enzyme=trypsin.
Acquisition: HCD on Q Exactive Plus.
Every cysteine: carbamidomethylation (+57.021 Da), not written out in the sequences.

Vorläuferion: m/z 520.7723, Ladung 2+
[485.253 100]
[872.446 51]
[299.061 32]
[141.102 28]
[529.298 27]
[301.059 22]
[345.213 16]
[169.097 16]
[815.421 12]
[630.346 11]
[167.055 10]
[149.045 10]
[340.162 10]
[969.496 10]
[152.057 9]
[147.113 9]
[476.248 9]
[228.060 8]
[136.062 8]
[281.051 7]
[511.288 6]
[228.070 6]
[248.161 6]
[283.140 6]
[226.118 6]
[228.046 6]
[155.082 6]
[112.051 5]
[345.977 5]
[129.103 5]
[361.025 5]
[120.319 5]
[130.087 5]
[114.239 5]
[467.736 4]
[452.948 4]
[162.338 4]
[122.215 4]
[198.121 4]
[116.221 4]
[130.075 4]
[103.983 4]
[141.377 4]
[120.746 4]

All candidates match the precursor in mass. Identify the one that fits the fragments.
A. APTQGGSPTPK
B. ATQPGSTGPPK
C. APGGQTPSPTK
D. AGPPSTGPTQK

C: APGGQTPSPTK. For the b and y ions, the match counts are 7 for A, 3 for B, 12 for C and 5 for D.

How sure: 99%
Interpreted peaks: y10²⁺ 485.253; y9 872.446; a2 141.102; y5 529.298; y3 345.213; b2 169.097; y8 815.421; y6 630.346; internal PGGQ 340.162; y10 969.496; y1 147.113; y10-H2O²⁺ 476.248; y5-H2O 511.288; y2 248.161; b4 283.140; b3 226.118; internal PG 155.082; y1-H2O 129.103; y1-NH3 130.087; a3 198.121